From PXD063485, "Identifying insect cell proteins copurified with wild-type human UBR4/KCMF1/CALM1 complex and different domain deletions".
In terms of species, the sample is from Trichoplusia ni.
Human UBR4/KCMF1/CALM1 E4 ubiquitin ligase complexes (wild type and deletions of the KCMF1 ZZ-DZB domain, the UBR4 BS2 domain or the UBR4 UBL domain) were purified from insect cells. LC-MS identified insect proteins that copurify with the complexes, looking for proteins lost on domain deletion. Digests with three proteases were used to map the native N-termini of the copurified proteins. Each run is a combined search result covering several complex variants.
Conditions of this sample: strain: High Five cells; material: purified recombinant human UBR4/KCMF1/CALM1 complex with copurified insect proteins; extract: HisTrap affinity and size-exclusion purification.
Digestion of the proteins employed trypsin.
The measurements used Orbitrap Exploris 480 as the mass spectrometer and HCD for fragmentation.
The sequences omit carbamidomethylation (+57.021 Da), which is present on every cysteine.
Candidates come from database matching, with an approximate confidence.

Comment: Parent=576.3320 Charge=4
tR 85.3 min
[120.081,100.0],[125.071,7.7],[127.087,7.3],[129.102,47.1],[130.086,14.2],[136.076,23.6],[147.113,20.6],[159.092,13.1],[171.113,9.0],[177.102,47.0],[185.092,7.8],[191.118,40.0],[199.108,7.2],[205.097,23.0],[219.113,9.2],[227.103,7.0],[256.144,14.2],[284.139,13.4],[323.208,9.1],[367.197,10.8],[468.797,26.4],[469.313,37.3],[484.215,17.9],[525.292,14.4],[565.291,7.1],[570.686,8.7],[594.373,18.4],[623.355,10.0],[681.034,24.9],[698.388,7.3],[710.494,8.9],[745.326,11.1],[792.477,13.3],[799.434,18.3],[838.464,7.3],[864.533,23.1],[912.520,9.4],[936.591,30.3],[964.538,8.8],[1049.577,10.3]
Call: GFSPWPGRVAIPTPELKPPKK
Probability correct: 90%
Elemental formula: C110H172N28O26; Calculated mass: 2301.2998 Da; Precursor error: -0.4 ppm; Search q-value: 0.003; Source protein: Cytokine-like nuclear factor N-PAC (LOC113502935, A0A7E5WIG1); Species: Trichoplusia ni; Order not shown by the fragments: G1-F2, S3-W5, P6-T13, P14-E15, L16-K17, P18-K20
Annotated peaks: y1 at 147.113; y4 at 469.313; y6 at 710.494; y8 at 936.591; y8++ at 468.797; y16++ at 864.533; b2 at 205.097; y1-H2O at 129.102; y1-NH3 at 130.086; a2 at 177.102; int. VA at 171.113; int. SP at 185.092; int. PT at 199.108; int. PE at 227.103; int. PW-CO at 256.144; int. PW at 284.139; int. KPP at 323.208; int. PGRVAI at 594.373; immonium F at 120.081; immonium W at 159.092